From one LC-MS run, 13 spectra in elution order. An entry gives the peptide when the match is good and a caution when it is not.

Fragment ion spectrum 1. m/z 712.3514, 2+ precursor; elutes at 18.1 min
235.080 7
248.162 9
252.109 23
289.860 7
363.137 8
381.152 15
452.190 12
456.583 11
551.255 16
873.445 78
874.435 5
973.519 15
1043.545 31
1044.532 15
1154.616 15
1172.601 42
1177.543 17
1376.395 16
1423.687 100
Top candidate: NHEAVPGRAEDTK, probability 90%
Error: +2.2 ppm
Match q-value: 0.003
Annotation:
235.080 7 b2-NH3
248.162 9 y2
252.109 23 b2
289.860 7 unassigned
363.137 8 b3-H2O
381.152 15 b3
452.190 12 b4
456.583 11 unassigned
551.255 16 b5
873.445 78 y8
874.435 5 unassigned
973.519 15 unassigned
1043.545 31 y10
1044.532 15 unassigned
1154.616 15 unassigned
1172.601 42 y11
1177.543 17 unassigned
1376.395 16 unassigned
1423.687 100 precursor

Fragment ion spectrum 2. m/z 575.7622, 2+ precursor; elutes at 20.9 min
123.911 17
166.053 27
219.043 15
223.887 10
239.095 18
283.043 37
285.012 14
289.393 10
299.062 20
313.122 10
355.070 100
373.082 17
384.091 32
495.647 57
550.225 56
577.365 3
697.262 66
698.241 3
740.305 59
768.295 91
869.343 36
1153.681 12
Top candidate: no confident match

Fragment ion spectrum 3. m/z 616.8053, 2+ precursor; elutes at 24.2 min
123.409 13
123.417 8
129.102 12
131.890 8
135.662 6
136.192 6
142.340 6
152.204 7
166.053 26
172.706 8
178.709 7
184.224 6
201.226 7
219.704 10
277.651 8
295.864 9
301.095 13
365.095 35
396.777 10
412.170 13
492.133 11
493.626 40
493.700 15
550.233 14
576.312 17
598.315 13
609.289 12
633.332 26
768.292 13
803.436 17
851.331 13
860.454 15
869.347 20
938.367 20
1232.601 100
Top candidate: unassigned

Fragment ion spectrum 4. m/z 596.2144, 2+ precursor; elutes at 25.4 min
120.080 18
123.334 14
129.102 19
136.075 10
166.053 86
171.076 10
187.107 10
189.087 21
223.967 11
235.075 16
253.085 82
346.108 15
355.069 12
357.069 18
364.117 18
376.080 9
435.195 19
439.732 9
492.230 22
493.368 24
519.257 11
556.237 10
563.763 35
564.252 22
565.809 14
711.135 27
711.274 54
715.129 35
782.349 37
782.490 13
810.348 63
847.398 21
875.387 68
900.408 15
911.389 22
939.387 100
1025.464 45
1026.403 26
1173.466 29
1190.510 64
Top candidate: unknown

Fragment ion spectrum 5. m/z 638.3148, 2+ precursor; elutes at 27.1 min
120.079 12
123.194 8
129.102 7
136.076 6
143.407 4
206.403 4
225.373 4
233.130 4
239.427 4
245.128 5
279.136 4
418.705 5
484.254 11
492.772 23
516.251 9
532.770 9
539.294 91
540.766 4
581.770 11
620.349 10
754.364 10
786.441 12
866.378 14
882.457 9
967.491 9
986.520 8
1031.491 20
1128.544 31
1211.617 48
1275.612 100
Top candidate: FPHRSEKDM(ox)L, probability 95%
Error: +5.7 ppm
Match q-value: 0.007
Annotation:
120.079 12 immonium F
123.194 8 unassigned
129.102 7 unassigned
136.076 6 unassigned
143.407 4 unassigned
206.403 4 unassigned
225.373 4 unassigned
233.130 4 unassigned
239.427 4 unassigned
245.128 5 b2
279.136 4 y2
418.705 5 unassigned
484.254 11 y8-CH4SO(2+)
492.772 23 unassigned
516.251 9 y8(2+)
532.770 9 unassigned
539.294 91 unassigned
540.766 4 unassigned
581.770 11 unassigned
620.349 10 unassigned
754.364 10 b6
786.441 12 unassigned
866.378 14 unassigned
882.457 9 b7
967.491 9 y8-CH4SO
986.520 8 unassigned
1031.491 20 y8
1128.544 31 y9
1211.617 48 unassigned
1275.612 100 precursor

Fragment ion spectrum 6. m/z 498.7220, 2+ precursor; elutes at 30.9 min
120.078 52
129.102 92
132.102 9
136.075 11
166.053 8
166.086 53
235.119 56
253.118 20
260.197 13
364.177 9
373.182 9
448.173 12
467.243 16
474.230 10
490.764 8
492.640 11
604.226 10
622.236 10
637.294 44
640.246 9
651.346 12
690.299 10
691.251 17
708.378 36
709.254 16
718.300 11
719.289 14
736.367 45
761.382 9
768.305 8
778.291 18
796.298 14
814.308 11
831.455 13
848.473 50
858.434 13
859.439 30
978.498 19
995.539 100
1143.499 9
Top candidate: no reliable match

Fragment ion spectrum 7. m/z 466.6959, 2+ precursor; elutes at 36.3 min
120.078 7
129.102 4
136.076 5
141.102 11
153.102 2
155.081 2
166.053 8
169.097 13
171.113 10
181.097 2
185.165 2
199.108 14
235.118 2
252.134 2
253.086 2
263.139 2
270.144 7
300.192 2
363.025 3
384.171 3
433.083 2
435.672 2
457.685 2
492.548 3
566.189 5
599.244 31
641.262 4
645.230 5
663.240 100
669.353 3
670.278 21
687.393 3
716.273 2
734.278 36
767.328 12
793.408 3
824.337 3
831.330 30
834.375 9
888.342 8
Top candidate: TPAPCWEE, probability 90%
Error: +2.9 ppm
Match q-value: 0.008
Annotation:
120.078 7 unassigned
129.102 4 unassigned
136.076 5 unassigned
141.102 11 int. PA-CO
153.102 2 unassigned
155.081 2 unassigned
166.053 8 unassigned
169.097 13 int. PA
171.113 10 a2
181.097 2 b2-H2O
185.165 2 unassigned
199.108 14 b2
235.118 2 unassigned
252.134 2 b3-H2O
253.086 2 unassigned
263.139 2 unassigned
270.144 7 b3
300.192 2 unassigned
363.025 3 unassigned
384.171 3 unassigned
433.083 2 unassigned
435.672 2 unassigned
457.685 2 precursor-H2O(2+)
492.548 3 unassigned
566.189 5 y4
599.244 31 unassigned
641.262 4 unassigned
645.230 5 y5-H2O
663.240 100 y5
669.353 3 unassigned
670.278 21 unassigned
687.393 3 unassigned
716.273 2 y6-H2O
734.278 36 y6
767.328 12 unassigned
793.408 3 unassigned
824.337 3 unassigned
831.330 30 y7
834.375 9 unassigned
888.342 8 unassigned

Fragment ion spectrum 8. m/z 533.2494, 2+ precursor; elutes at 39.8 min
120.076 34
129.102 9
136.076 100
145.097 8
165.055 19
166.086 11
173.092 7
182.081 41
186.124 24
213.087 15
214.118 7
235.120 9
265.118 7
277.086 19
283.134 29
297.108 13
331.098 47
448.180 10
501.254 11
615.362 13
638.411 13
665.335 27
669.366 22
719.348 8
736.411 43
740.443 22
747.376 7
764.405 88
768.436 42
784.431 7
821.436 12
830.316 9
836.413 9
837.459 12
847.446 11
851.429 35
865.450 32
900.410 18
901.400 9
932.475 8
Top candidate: unassigned

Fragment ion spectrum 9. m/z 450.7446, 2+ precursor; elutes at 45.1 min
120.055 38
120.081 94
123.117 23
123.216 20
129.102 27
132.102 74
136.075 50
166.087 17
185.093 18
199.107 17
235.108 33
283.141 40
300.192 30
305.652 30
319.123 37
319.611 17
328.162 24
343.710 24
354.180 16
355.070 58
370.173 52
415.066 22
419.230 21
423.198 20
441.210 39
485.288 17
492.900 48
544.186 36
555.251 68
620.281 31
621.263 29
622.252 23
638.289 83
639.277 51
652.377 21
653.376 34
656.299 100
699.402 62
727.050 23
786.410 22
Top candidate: SPNAANTIL, probability 95%
Error: +3.8 ppm
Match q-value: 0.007
Annotation:
120.055 38 unassigned
120.081 94 unassigned
123.117 23 unassigned
123.216 20 unassigned
129.102 27 unassigned
132.102 74 y1
136.075 50 unassigned
166.087 17 unassigned
185.093 18 b2
199.107 17 unassigned
235.108 33 unassigned
283.141 40 int. PNA
300.192 30 unassigned
305.652 30 unassigned
319.123 37 unassigned
319.611 17 unassigned
328.162 24 unassigned
343.710 24 unassigned
354.180 16 int. PNAA
355.070 58 unassigned
370.173 52 b4
415.066 22 unassigned
419.230 21 unassigned
423.198 20 b5-H2O
441.210 39 b5
485.288 17 unassigned
492.900 48 unassigned
544.186 36 unassigned
555.251 68 b6
620.281 31 unassigned
621.263 29 unassigned
622.252 23 unassigned
638.289 83 b7-H2O
639.277 51 b7-NH3
652.377 21 unassigned
653.376 34 unassigned
656.299 100 b7
699.402 62 unassigned
727.050 23 unassigned
786.410 22 unassigned

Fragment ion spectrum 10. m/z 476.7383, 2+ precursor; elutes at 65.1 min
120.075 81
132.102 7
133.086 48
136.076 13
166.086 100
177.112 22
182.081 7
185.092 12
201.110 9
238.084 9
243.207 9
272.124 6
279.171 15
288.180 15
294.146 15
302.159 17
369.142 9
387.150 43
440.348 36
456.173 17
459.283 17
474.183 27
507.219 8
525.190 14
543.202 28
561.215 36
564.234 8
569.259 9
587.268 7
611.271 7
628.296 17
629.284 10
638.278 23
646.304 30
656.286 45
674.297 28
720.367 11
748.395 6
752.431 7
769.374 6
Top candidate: SPSSDSLLF, probability 85%; else SSPDSLSLF, probability 10%
More than one sequence is compatible with the scan.
Error: +7.5 ppm
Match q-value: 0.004
Annotation (best match):
120.075 81 unassigned
132.102 7 unassigned
133.086 48 unassigned
136.076 13 unassigned
166.086 100 y1
177.112 22 unassigned
182.081 7 unassigned
185.092 12 b2
201.110 9 unassigned
238.084 9 unassigned
243.207 9 unassigned
272.124 6 b3
279.171 15 y2
288.180 15 unassigned
294.146 15 unassigned
302.159 17 unassigned
369.142 9 unassigned
387.150 43 int. PSSD
440.348 36 unassigned
456.173 17 b5-H2O
459.283 17 unassigned
474.183 27 b5
507.219 8 unassigned
525.190 14 unassigned
543.202 28 b6-H2O
561.215 36 b6
564.234 8 unassigned
569.259 9 unassigned
587.268 7 int. PSSDSL
611.271 7 unassigned
628.296 17 unassigned
629.284 10 unassigned
638.278 23 unassigned
646.304 30 a7
656.286 45 b7-H2O
674.297 28 b7
720.367 11 unassigned
748.395 6 unassigned
752.431 7 unassigned
769.374 6 b8-H2O

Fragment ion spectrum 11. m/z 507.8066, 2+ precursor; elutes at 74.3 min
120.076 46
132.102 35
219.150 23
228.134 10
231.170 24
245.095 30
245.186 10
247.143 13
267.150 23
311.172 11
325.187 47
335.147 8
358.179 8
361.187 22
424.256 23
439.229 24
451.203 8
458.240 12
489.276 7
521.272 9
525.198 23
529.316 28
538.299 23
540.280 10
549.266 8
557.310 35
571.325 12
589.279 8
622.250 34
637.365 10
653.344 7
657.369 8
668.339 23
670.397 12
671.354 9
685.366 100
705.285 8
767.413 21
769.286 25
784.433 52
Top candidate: FVNPVQVVL, probability 98%
Error: +7.6 ppm
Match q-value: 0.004
Annotation:
120.076 46 unassigned
132.102 35 y1
219.150 23 a2
228.134 10 int. VQ
231.170 24 y2
245.095 30 unassigned
245.186 10 unassigned
247.143 13 b2
267.150 23 unassigned
311.172 11 int. VNP
325.187 47 int. PVQ
335.147 8 unassigned
358.179 8 unassigned
361.187 22 b3
424.256 23 int. PVQV
439.229 24 int. NPVQ
451.203 8 unassigned
458.240 12 b4
489.276 7 unassigned
521.272 9 unassigned
525.198 23 unassigned
529.316 28 a5
538.299 23 unassigned
540.280 10 b5-NH3
549.266 8 unassigned
557.310 35 b5
571.325 12 unassigned
589.279 8 unassigned
622.250 34 unassigned
637.365 10 unassigned
653.344 7 unassigned
657.369 8 a6
668.339 23 b6-NH3
670.397 12 unassigned
671.354 9 unassigned
685.366 100 b6
705.285 8 unassigned
767.413 21 b7-NH3
769.286 25 unassigned
784.433 52 b7
Probable second peptide in the scan: FFDDPM(ox)LL, 2+, precursor 507.24. Ions: y2 245.19, y4 489.28, b4 525.20, b5 622.25, b6 769.29

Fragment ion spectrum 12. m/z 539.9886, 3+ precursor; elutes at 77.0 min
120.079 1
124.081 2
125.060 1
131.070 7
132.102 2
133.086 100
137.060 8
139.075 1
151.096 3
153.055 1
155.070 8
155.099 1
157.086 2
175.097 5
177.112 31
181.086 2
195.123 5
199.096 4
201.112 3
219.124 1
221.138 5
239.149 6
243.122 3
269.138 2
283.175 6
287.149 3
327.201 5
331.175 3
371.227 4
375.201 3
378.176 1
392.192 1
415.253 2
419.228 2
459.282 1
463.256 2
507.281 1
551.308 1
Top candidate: no confident match

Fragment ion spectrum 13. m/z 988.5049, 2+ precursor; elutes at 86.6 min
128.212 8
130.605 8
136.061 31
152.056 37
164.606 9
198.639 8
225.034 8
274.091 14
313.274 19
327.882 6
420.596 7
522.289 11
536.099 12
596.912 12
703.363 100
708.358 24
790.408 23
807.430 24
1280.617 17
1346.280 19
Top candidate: no reliable match

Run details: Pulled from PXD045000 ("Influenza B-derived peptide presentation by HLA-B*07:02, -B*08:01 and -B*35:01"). This sample is of Homo sapiens origin. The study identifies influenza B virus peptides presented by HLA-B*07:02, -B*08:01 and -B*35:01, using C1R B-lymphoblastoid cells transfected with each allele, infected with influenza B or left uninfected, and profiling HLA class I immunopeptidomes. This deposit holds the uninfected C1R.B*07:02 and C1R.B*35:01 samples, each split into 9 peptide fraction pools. The sample: strain: C1R.B*35:01; material: B-lymphoblastoid cells; genotype: transfected with HLA-B*35:01; treatment: uninfected; extract: HLA class I peptides immunopurified with W6/32 antibody; fraction: pool 5. Enzyme: none (no digestion step). MS instrument: Q Exactive.